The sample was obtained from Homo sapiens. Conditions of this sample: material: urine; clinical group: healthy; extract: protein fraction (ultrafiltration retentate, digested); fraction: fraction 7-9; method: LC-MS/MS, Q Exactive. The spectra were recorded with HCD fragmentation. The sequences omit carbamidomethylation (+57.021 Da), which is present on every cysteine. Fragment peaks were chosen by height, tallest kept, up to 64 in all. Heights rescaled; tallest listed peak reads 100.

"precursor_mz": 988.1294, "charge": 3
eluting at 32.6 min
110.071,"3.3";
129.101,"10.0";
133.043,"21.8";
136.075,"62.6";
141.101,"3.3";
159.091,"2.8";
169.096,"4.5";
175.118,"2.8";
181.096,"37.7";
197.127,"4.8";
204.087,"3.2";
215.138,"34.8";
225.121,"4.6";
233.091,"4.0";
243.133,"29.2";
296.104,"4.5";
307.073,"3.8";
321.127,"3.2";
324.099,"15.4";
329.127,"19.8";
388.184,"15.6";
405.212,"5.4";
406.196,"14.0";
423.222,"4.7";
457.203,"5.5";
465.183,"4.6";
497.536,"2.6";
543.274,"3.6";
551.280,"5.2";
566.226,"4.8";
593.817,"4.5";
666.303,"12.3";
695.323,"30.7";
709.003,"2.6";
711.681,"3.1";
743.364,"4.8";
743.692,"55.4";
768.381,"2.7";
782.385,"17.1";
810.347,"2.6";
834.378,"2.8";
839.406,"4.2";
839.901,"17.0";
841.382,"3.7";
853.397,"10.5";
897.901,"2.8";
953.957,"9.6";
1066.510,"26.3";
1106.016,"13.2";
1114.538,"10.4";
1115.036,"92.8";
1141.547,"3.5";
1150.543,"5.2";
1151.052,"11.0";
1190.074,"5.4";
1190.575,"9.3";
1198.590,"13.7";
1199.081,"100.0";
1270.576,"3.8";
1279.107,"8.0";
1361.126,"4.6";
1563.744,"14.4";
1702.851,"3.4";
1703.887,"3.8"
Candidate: EIYCPAPPQIDN[+0.9840]GIIQGERDHYGYR
ID confidence: high, 99%
Other possibilities: n/a
Formula: C130H192N36O42S; Calculated mass: 2961.3716 Da; Precursor mass error: -1.7 ppm; Explained intensity: 70%; Protein: Complement decay-accelerating factor (CD55, P08174); Position in protein: 222-246; Observed mass: 2961.366 Da; Residues whose order the peaks leave open: E1-I2, P8-Q9, I10-D11, G13-R19, H21-Y24
Assigned peaks:
110.071,"3.3" (imm. H);
129.101,"10.0" (unknown);
133.043,"21.8" (imm. C(cam));
136.075,"62.6" (imm. Y);
141.101,"3.3" (int PA-CO);
159.091,"2.8" (unknown);
169.096,"4.5" (int PA);
175.118,"2.8" (y_1);
181.096,"37.7" (unknown);
197.127,"4.8" (unknown);
204.087,"3.2" (unknown);
215.138,"34.8" (a_2);
225.121,"4.6" (b_2-H2O);
233.091,"4.0" (unknown);
243.133,"29.2" (b_2);
296.104,"4.5" (int YC-CO);
307.073,"3.8" (unknown);
321.127,"3.2" (unknown);
324.099,"15.4" (int YC);
329.127,"19.8" (int CPA);
388.184,"15.6" (b_3-H2O);
405.212,"5.4" (unknown);
406.196,"14.0" (b_3);
423.222,"4.7" (unknown);
457.203,"5.5" (unknown);
465.183,"4.6" (unknown);
497.536,"2.6" (unknown);
543.274,"3.6" (unknown);
551.280,"5.2" (int PPQID);
566.226,"4.8" (b_4);
593.817,"4.5" (unknown);
666.303,"12.3" (int PPQIDN[+0.9840]);
695.323,"30.7" (y_5);
709.003,"2.6" (unknown);
711.681,"3.1" (unknown);
743.364,"4.8" (unknown);
743.692,"55.4" (unknown);
768.381,"2.7" (unknown);
782.385,"17.1" (y_13^2);
810.347,"2.6" (y_6);
834.378,"2.8" (unknown);
839.406,"4.2" (unknown);
839.901,"17.0" (y_14^2);
841.382,"3.7" (unknown);
853.397,"10.5" (unknown);
897.901,"2.8" (unknown);
953.957,"9.6" (y_16^2);
1066.510,"26.3" (y_18^2);
1106.016,"13.2" (unknown);
1114.538,"10.4" (unknown);
1115.036,"92.8" (y_19^2);
1141.547,"3.5" (y_20-H2O^2);
1150.543,"5.2" (y_20^2);
1151.052,"11.0" (y_20^2 iso1);
1190.074,"5.4" (y_21-H2O^2);
1190.575,"9.3" (y_21-NH3^2);
1198.590,"13.7" (unknown);
1199.081,"100.0" (y_21^2);
1270.576,"3.8" (y_22-NH3^2);
1279.107,"8.0" (y_22^2);
1361.126,"4.6" (unknown);
1563.744,"14.4" (unknown);
1702.851,"3.4" (unknown);
1703.887,"3.8" (unknown)